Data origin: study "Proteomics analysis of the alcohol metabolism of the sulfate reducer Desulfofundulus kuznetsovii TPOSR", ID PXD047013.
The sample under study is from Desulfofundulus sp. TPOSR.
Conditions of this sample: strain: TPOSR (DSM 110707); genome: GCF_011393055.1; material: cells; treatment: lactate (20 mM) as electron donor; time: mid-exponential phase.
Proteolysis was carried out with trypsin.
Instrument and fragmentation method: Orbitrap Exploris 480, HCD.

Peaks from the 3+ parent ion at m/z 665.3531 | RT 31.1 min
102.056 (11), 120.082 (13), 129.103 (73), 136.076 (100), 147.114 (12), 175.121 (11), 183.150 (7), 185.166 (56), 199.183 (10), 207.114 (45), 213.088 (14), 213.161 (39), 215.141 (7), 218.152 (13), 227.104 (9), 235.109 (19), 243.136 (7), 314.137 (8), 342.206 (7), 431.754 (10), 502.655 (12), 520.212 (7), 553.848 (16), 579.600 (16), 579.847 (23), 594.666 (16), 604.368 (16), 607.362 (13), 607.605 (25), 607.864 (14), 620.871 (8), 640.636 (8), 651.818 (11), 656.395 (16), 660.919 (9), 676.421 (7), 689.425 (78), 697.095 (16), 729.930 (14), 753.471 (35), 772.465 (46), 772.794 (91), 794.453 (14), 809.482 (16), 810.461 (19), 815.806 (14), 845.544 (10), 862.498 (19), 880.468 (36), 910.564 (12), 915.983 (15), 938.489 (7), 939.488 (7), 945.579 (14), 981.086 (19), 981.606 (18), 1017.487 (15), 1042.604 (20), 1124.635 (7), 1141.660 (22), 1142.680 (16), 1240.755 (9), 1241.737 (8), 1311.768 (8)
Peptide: YAGDEFAVVTVRPLEEAK
Conf.: 90%
PTMs: none; Molecular formula: C90H140N22O29; Calculated monoisotopic mass: 1993.0157 Da; Mass error: +10.9 ppm; Cleavages seen: 10 of 17; Order not fixed by the main ion series: G3-D4, T10-E16
Annotated peaks:
immonium Y 136.08
y1-H2O 129.10
a2 207.11
y16++ 880.47
y10 1141.66
y9 1042.60
b2 235.11
y12++ 656.40
y17++ 915.98
y13++ 729.93
y14++ 794.45
y2 218.15
immonium F 120.08
y1 147.11
immonium E 102.06
y11 1240.76
y12 1311.77
y11++ 620.87
y10-NH3 1124.64